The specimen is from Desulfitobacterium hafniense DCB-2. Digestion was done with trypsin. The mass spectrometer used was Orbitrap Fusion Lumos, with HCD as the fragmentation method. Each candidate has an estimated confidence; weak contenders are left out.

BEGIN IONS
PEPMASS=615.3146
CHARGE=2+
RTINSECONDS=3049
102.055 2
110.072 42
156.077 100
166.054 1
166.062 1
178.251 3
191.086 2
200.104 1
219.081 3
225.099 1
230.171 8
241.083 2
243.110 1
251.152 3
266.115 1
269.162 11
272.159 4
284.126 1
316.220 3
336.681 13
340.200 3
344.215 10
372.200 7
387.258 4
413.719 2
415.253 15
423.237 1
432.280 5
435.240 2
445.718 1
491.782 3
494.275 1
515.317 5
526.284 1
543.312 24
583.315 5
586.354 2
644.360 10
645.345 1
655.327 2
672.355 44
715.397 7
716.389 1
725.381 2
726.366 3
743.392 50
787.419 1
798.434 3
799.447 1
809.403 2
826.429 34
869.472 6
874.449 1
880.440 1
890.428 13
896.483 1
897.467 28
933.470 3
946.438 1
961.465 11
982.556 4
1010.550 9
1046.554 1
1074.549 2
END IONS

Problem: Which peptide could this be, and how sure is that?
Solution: (tmt)-NAQEAM(ox)ALH 99%

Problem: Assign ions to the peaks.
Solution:
| m/z | ion |
|---|---|
| 156.077 | y(1) |
| 743.392 | b(5) |
| 672.355 | b(4) |
| 110.072 | imm(H) |
| 826.429 | b(6)-CH4SO |
| 897.467 | b(7)-CH4SO |
| 543.312 | b(3) |
| 415.253 | b(2) |
| 890.428 | b(6) |
| 269.162 | y(2) |
| 961.465 | b(7) |
| 344.215 | b(1) |
| 644.360 | a(4) |
| 1010.550 | b(8)-CH4SO |
| 230.171 | cleaved tag |
| 715.397 | a(5) |
| 515.317 | a(3) |
| 583.315 | parent-CH4SO 2+ |
| 387.258 | a(2) |
| 316.220 | a(1) |
| 251.152 | y(2)-H2O |
| 933.470 | a(7) |
| 340.200 | y(3) |
| 726.366 | b(5)-NH3 |
| 219.081 | internal AM(ox) |
| 1074.549 | b(8) |
| 102.055 | imm(E) |
| 655.327 | b(4)-NH3 |
| 725.381 | b(5)-H2O |
| 191.086 | internal AM(ox)-CO |
| 1046.554 | a(8) |
| 494.275 | y(5)-CH4SO |
| 526.284 | b(3)-NH3 |
| 423.237 | y(4)-CH4SO |
| 200.104 | internal AQ |

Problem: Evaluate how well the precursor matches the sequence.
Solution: Since the calculated m/z is 615.3109, the error works out to +6.0 ppm.

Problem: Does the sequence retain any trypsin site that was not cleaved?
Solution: No site was missed.

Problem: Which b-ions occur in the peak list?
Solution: b1, b2, b3, b4, b5, b6, b7 and b8.

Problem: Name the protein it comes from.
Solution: HicB-like antitoxin of toxin-antitoxin system domain-containing protein (Dhaf_1450, B8FNX8), residues 42 to 50.